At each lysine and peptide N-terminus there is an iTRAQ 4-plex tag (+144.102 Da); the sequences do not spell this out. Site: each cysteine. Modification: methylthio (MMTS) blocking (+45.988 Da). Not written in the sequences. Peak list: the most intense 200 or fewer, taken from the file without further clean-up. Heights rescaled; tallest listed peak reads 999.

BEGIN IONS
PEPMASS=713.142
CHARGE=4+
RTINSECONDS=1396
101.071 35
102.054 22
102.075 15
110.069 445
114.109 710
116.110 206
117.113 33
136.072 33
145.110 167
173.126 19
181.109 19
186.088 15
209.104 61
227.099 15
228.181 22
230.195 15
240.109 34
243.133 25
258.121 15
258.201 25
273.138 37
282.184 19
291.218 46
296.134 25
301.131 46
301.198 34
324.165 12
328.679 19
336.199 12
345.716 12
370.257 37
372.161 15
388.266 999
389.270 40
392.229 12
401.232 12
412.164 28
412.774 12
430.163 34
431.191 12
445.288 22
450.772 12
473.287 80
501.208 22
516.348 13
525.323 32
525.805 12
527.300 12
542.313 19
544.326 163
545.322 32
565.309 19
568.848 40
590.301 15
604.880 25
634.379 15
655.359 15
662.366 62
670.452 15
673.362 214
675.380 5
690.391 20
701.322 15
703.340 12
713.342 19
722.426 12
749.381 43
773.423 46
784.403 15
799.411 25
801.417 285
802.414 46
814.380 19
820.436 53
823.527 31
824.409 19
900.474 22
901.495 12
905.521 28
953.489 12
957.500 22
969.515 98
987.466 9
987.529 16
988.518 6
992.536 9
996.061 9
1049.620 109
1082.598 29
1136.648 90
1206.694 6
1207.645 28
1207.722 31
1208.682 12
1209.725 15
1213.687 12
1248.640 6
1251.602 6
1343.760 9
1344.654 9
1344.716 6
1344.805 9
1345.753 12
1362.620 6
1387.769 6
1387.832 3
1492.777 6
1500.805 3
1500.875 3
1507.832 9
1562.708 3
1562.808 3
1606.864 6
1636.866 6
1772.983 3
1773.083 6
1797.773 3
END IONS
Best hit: LTNAEQVSLLEYHASPEYKPK
Confidence: secure
Not ruled out: none
PTMs: only the fixed ones
Theoretical neutral mass: 2848.5336 Da
Share of listed intensity explained: 82%
Protein: FAS1 domain-containing protein (COLO4_12576, A0A1R3K0I2)
Position in protein: 242-262
Species: Corchorus olitorius
Measured neutral mass: 2848.539 Da
Order not fixed by the main ion series: T2-N3, P16-E17, Y18-K19
Assigned peaks:
101.071,Imm-Q
102.054,Imm-E
110.069,Imm-H
114.109,reporter
116.110,reporter
117.113,reporter
145.110,whole tag
181.109,internal-HA-CO
186.088,internal-NA
209.104,internal-HA
227.099,internal-PE
230.195,a1+
243.133,internal-LE
258.201,b1+
273.138,internal-YH-CO
291.218,y1+
296.134,internal-HAS
301.131,internal-YH
370.257,y2-H2O+
372.161,internal-YHA
388.266,y2+
389.270,y2+ M+1
445.288,a3+
473.287,b3+
501.208,internal-EYHA
525.323,y6++
527.300,b4-NH3+
544.326,b4+
545.322,b4+ M+1
565.309,internal-EYK
568.848,y7++
655.359,b5-H2O+
662.366,internal-PEYK
673.362,b5+
773.423,a6+
784.403,b6-NH3+
801.417,b6+
802.414,b6+ M+1
823.527,y4+
900.474,b7+
969.515,b8-H2O+
987.529,b8+
988.518,b8+ M+1
1049.620,y6+
1082.598,b9-H2O+
1136.648,y7+
1207.722,y8+
1213.687,b10+
1344.716,y9+
1507.832,y10+
1636.866,y11+

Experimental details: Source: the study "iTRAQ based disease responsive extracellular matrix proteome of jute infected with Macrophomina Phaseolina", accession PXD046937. The biological source of the sample is Corchorus olitorius. The study asks how the extracellular matrix (cell wall) proteome of jute seedlings changes over time after infection with the stem rot fungus Macrophomina phaseolina. An uninfected control and samples taken at 24, 48 and 96 hours post infection were labelled with iTRAQ 4-plex, pooled, split by SCX into eight fractions and analysed by LC-MS/MS, with four biological replicates described. The sample: run type: fraction series; material: seedling extracellular matrix; extract: CaCl2-extracted cell wall proteins; itraq mix: uninfected control (114), Macrophomina phaseolina infected 24 h (115), 48 h (116), 96 h (117); fraction: SCX fraction 5. Peptides were produced with trypsin as the protease. Spectra from TripleTOF 6600.